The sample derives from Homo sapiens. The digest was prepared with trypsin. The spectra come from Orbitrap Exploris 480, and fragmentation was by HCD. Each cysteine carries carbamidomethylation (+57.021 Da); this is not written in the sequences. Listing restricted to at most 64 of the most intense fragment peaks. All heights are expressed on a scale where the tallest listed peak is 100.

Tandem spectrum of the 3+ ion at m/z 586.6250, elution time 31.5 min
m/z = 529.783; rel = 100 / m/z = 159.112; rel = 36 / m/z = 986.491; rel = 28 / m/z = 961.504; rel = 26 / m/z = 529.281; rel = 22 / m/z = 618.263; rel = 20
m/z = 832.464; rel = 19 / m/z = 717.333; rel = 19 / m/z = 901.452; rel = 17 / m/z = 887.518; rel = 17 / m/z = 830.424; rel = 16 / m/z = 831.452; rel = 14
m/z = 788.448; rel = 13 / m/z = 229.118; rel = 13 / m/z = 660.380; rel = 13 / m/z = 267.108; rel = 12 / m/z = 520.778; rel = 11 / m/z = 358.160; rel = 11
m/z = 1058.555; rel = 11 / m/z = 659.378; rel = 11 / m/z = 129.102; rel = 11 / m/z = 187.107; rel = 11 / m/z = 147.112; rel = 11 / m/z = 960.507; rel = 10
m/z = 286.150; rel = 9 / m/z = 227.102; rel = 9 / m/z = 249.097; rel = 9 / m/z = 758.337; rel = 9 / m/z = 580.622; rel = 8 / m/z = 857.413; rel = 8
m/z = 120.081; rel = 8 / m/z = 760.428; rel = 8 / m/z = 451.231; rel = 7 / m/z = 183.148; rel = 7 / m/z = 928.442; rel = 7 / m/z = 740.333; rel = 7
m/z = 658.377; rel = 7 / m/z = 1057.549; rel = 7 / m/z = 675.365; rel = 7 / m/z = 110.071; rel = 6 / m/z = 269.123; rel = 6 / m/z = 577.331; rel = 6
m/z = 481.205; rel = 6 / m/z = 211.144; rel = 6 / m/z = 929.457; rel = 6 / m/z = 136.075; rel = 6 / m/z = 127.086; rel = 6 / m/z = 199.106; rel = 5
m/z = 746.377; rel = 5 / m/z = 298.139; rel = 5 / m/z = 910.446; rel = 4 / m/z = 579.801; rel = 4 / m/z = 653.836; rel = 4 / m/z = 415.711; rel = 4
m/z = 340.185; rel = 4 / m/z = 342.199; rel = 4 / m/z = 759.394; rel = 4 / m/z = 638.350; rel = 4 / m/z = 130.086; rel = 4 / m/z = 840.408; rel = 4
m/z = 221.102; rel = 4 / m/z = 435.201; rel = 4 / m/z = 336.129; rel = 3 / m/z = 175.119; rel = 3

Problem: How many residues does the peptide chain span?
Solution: 16 residues in total.

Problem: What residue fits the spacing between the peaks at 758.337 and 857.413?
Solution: Delta = 99.076; match: valine (V) (residue mass 99.068).

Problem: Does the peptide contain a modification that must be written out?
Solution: No modification to report.

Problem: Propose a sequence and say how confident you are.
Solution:
- EHSVFTGVAIVHCSSK: 0.99

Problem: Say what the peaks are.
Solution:
- immonium H, 110.071
- immonium F, 120.081
- y_1-H2O+, 129.102
- y_1-NH3+, 130.086
- y_1+, 147.112
- b_2-H2O+, 249.097
- b_2+, 267.108
- b_3-H2O+, 336.129
- y_7++, 415.711
- b_4-H2O+, 435.201
- y_8++, 451.231
- y_4+, 481.205
- y_10++, 529.281
- y_11++, 579.801
- precursor-H2O+++, 580.622
- y_5+, 618.263
- y_6+, 717.333
- b_7-H2O+, 740.333
- y_14++, 746.377
- b_7+, 758.337
- y_7+, 830.424
- b_8+, 857.413
- y_8+, 901.452
- b_9-H2O+, 910.446
- b_9+, 928.442
- y_10+, 1057.549

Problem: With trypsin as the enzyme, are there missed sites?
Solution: Zero missed sites.

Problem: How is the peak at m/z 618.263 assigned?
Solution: The peak at m/z 618.263 is the ion y_5+, which here means the last 5 residues (HCSSK), charge 1+.